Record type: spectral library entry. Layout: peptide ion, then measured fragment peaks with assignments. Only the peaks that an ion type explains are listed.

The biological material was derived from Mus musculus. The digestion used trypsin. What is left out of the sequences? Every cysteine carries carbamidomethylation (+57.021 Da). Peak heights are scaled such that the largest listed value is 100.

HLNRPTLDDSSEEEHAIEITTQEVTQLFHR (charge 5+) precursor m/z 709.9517
101.071 [29.6%] imm. Q
102.055 [29.9%] imm. E
110.072 [63.5%] imm. H
120.081 [28.6%] imm. F
158.092 [8.3%] y1-NH3
175.119 [31.3%] y1
201.123 [9.4%] internal VT
215.139 [10.0%] internal TL
223.155 [9.5%] a2
230.113 [21.9%] internal TQ
243.134 [9.4%] internal IE
251.150 [15.3%] b2
258.109 [16.2%] internal QE
312.180 [20.5%] y2
359.156 [8.1%] internal TQE
401.221 [15.8%] y6^2
450.757 [7.9%] y7^2
459.245 [37.8%] y3
531.769 [10.3%] b9^2
572.331 [40.2%] y4
587.598 [36.7%] b15^3
611.277 [32.3%] b16^3
648.967 [19.9%] b17^3
683.328 [13.8%] b12^2
691.987 [89.4%] b18^3
700.389 [40.5%] y5
706.552 [12.1%] precursor-NH3^5
706.750 [14.6%] precursor-NH3^5 isotope
729.682 [28.1%] b19^3
747.844 [16.3%] b13^2
763.364 [16.2%] b20^3
801.435 [100.0%] y6
812.365 [30.1%] b14^2
893.485 [7.6%] y15^2
900.506 [31.4%] y7
916.410 [13.2%] b16^2
972.956 [12.4%] b17^2
1029.548 [26.2%] y8
1037.474 [35.5%] b18^2
1094.021 [21.4%] b19^2
1135.539 [14.9%] b20-H2O^2
1157.606 [9.4%] y9
Chance of being right: 99%

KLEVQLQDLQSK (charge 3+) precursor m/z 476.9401
101.071 [66.6%] imm. Q
129.102 [53.9%] y1-H2O
130.086 [19.1%] y1-NH3
147.113 [30.7%] y1
201.123 [21.5%] internal EV-CO
215.139 [7.4%] internal LE-CO
216.098 [7.4%] internal QS
228.133 [10.1%] internal VQ
229.118 [7.7%] internal EV
234.145 [40.7%] y2
242.149 [23.4%] internal QL
242.185 [9.3%] b2
243.133 [9.2%] internal LE
299.680 [13.2%] b5^2
344.191 [18.8%] y3-H2O
345.176 [26.3%] y3-NH3
350.685 [8.6%] y6-H2O^2
353.220 [21.7%] b3-H2O
357.176 [33.0%] internal EVQ
362.203 [20.1%] y3
371.228 [25.6%] b3
442.304 [11.8%] a4
470.298 [62.3%] b4
475.287 [34.2%] y4
580.343 [11.0%] b5-H2O
581.331 [22.2%] b5-NH3
590.314 [100.0%] y5
598.356 [59.6%] b5
694.411 [14.0%] b6-NH3
700.362 [12.7%] y6-H2O
701.346 [60.5%] y6-NH3
711.441 [23.2%] b6
718.372 [44.3%] y6
831.455 [21.5%] y7
Chance of being right: 99%

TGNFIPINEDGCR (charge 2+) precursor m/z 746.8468
120.081 [1.9%] imm. F
159.076 [2.3%] b2
172.071 [1.0%] internal GN
175.119 [2.3%] y1
234.123 [3.4%] internal NF-CO
245.123 [1.3%] a3
262.118 [2.3%] internal NF
273.119 [22.6%] b3
319.140 [3.0%] internal GNF
392.173 [21.3%] y3
402.177 [1.7%] b4-H2O
403.159 [3.2%] b4-NH3
420.187 [20.0%] b4
480.713 [2.7%] y8^2
489.185 [1.2%] y4-H2O
505.276 [5.3%] a5
507.197 [4.2%] y4
515.263 [1.1%] b5-H2O
516.245 [4.4%] b5-NH3
533.271 [4.3%] b5
636.240 [1.4%] y5
733.256 [1.0%] y6-NH3
750.282 [4.3%] y6
863.369 [2.5%] y7
942.409 [1.9%] y8-H2O
943.391 [3.5%] y8-NH3
960.419 [100.0%] y8
1073.503 [6.7%] y9
1220.574 [2.1%] y10
Chance of being right: 99%

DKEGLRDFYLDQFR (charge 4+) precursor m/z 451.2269
101.072 [5.5%] imm. Q
102.055 [5.3%] imm. E
112.087 [3.8%] imm. R-NH3
120.081 [43.6%] imm. F
136.076 [100.0%] imm. Y
158.092 [12.3%] y1-NH3
175.119 [32.2%] y1
217.113 [4.6%] y3-NH3^2
226.118 [9.2%] b2-H2O
229.118 [3.7%] internal LD
244.094 [8.7%] internal DQ
244.128 [7.1%] b2
274.627 [3.7%] y4-NH3^2
305.161 [10.5%] y2-NH3
322.187 [37.2%] y2
350.193 [4.5%] b6^2
407.706 [15.6%] b7^2
432.235 [6.8%] y3-H2O
433.219 [34.2%] y3-NH3
481.238 [19.6%] b8^2
547.263 [6.6%] y4-H2O
548.245 [12.2%] y4-NH3
553.767 [4.0%] b9-H2O^2
562.770 [17.6%] b9^2
565.272 [88.3%] y4
678.359 [9.5%] y5
699.374 [4.9%] b6
814.402 [7.6%] b7
933.479 [6.3%] a8
961.467 [12.8%] b8
1124.537 [6.7%] b9
Chance of being right: 98%